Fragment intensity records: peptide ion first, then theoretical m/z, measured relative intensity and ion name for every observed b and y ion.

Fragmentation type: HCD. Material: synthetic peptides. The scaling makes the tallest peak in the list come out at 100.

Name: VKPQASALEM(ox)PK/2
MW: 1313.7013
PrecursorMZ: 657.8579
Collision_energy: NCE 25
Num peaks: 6
228.17 13 b2
544.28 100 y10²⁺
608.32 5 y11²⁺
791.40 3 y7
862.43 5 y8
1087.55 24 y10

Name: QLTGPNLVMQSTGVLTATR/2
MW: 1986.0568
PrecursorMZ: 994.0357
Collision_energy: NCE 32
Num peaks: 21
175.12 13 y1
242.15 16 b2
276.17 5 y2
343.20 8 b3
347.20 8 y3
400.22 3 b4
448.25 13 y4
561.34 16 y5
717.43 14 y7
794.43 9 y15²⁺
818.47 20 y8
823.47 4 b8
905.51 34 y9
1033.56 37 y10
1164.60 100 y11
1263.67 56 y12
1376.76 16 y13
1490.80 3 y14
1587.85 15 y15
1644.87 17 y16
1745.92 11 y17

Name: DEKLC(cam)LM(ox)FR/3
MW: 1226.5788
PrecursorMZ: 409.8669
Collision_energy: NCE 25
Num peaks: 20
161.60 1 y2²⁺
175.12 11 y1
235.12 3 y3²⁺
245.08 15 b2
291.66 9 y4²⁺
322.19 67 y2
323.65 9 b5²⁺
371.67 11 y5²⁺
373.17 5 b3
380.19 2 b6²⁺
428.21 11 y6²⁺
469.22 83 y3
486.26 12 b4
492.26 100 y7²⁺
556.78 16 y8²⁺
582.31 38 y4
646.29 30 b5
742.34 22 y5
759.37 7 b6
855.42 12 y6

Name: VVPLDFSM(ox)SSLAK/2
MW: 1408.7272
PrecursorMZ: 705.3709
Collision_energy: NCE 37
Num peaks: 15
147.11 37 y1
199.14 33 b2
218.15 40 y2
296.20 5 b3
331.23 18 y3
418.27 24 y4
443.72 4 y8²⁺
505.30 27 y5
606.30 27 y11²⁺
652.33 16 y6
739.37 38 y7
886.43 40 y8
1001.46 100 y9
1114.54 45 y10
1211.60 17 y11

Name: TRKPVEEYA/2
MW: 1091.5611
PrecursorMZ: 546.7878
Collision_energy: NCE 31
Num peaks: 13
253.12 66 y2
258.16 12 b2
291.69 3 b5²⁺
356.21 11 b6²⁺
382.16 5 y3
386.25 13 b3
420.73 59 b7²⁺
502.26 100 b8²⁺
582.37 27 b5
707.32 6 y6
711.41 36 b6
835.42 3 y7
840.46 67 b7